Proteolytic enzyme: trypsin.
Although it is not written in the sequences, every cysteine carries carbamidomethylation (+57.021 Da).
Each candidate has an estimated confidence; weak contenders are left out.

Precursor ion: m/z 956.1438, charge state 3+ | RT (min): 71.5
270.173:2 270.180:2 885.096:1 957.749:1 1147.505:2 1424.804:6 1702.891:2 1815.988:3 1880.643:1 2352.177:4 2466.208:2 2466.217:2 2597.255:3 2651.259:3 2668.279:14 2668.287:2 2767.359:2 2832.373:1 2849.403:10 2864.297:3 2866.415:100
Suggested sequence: unidentified
Neutral mass: 2865.410 Da